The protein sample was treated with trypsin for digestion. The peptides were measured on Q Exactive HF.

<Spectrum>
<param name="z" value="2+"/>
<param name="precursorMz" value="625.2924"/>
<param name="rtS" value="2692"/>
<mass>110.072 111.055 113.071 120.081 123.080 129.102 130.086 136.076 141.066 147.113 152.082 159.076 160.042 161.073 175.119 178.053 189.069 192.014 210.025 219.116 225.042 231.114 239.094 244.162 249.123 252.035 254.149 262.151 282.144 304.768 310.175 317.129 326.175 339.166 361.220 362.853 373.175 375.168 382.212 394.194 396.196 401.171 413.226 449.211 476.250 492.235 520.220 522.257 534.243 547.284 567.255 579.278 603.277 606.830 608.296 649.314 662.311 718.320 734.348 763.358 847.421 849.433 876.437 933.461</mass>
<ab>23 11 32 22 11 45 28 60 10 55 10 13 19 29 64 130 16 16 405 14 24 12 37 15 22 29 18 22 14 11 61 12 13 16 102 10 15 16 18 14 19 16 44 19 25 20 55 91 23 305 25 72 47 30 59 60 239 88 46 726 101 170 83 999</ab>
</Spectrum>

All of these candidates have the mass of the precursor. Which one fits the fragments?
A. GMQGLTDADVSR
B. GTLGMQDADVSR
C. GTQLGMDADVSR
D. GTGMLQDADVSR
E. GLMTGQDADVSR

A, i.e. GMQGLTDADVSR. For the b and y ions, the match counts are 11 for A, 7 for B, 7 for C, 7 for D and 6 for E.

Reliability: highly likely
Fragment assignments:
* 175.12 = y1 +R
* 262.15 = y2 +S
* 361.22 = y3 +V
* 476.25 = y4 +D
* 547.28 = y5 +A
* 662.31 = y6 +D
* 763.36 = y7 +T
* 876.44 = y8 +L
* 933.46 = y9 +G
* 189.07 = b2 +GM
* 317.13 = b3 +Q
* 373.18 = y7-18^2
* 522.26 = y10-18^2
* 161.07 = a2